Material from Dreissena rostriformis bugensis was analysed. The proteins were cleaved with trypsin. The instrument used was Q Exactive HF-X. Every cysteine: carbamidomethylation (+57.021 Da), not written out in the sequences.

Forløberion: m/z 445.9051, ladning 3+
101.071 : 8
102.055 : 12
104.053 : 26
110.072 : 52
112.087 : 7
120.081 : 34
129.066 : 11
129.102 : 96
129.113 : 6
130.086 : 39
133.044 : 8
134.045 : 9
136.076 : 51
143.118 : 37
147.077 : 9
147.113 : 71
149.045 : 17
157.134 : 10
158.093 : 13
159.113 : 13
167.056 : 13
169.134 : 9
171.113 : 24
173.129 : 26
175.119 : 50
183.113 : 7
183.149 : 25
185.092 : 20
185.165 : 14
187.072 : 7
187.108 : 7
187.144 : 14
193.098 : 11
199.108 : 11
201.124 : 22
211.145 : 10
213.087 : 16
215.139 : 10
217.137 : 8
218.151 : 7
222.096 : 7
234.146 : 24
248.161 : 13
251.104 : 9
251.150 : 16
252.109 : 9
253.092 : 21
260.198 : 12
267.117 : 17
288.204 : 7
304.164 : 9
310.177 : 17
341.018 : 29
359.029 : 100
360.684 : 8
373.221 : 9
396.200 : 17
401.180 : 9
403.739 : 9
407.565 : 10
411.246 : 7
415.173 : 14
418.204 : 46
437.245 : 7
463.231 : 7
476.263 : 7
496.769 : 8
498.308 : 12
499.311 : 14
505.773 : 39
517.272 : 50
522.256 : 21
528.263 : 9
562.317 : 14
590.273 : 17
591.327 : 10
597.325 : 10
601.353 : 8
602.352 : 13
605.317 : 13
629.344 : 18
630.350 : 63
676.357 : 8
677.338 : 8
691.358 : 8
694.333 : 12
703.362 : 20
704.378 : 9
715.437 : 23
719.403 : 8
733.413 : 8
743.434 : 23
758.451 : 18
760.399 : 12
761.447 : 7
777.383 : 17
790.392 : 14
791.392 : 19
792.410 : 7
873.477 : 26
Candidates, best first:
* DPLHDKLVNER (99%)
PTMs: none
Formula: C57H94N18O19
Calculated mass: 1334.6943 Da
Mass error: -0.6 ppm
Cleavages seen: 10 of 10
Measured neutral mass: 1334.693 Da
Marked peaks: 102.055 [Imm-E], 110.072 [Imm-H], 112.087 [Imm-R-NH3], 129.113 [Imm-R], 158.093 [y1-NH3], 175.119 [y1], 185.092 [a2], 213.087 [b2], 304.164 [y2], 401.180 [y3-NH3], 407.565 [y10+++], 418.204 [y3], 437.245 [y7++], 463.231 [b4], 496.769 [y8-H2O++], 505.773 [y8++], 517.272 [y4], 562.317 [y9++], 591.327 [PLHDK internal], 630.350 [y5], 758.451 [y6], 873.477 [y7]